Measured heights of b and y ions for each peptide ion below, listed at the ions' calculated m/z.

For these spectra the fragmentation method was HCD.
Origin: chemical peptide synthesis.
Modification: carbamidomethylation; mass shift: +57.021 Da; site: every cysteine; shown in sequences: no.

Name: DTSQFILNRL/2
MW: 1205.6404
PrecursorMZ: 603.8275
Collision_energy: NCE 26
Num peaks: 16
217.0819 250 b2
288.2030 80 y2
304.1139 20 b3
402.2459 350 y3
432.1725 160 b4
452.2742 50 y7++
495.7902 80 y8++
515.3300 789 y4
538.2802 60 b9++
579.2409 270 b5
628.4141 739 y5
692.3250 110 b6
775.4825 999 y6
805.4091 40 b7
903.5411 180 y7
990.5731 240 y8

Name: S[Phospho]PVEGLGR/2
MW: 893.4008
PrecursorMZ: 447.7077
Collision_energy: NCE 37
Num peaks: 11
175.1190 140 y1
232.1404 60 y2
265.0584 10 b2
266.1479 819 y5++
345.2245 40 y3
364.1268 30 b3
364.2085 40 y7++
402.2459 460 y4
531.2885 999 y5
630.3569 320 y6
727.4097 60 y7

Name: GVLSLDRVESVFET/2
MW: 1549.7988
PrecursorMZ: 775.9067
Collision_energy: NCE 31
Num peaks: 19
120.0655 170 y1
157.0972 90 b2
270.1812 100 b3
357.2133 60 b4
396.1765 170 y3
485.2718 50 b9++
528.7878 90 b10++
741.4254 100 b7
840.4938 130 b8
966.4891 30 y8
969.5364 340 b9
1056.5684 350 b10
1081.5160 80 y9
1155.6368 999 b11
1194.6001 60 y10
1281.6321 130 y11
1302.7052 500 b12
1394.7162 40 y12
1431.7478 50 b13

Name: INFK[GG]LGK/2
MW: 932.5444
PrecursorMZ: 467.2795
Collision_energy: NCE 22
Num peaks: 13
147.1128 80 y1
204.1343 190 y2
228.1343 529 b2
317.2183 190 y3
353.7159 30 y5++
375.2027 70 b3
410.7374 110 y6++
559.3562 240 y4
617.3406 100 b4
706.4246 999 y5
730.4246 110 b5
787.4461 60 b6
820.4676 719 y6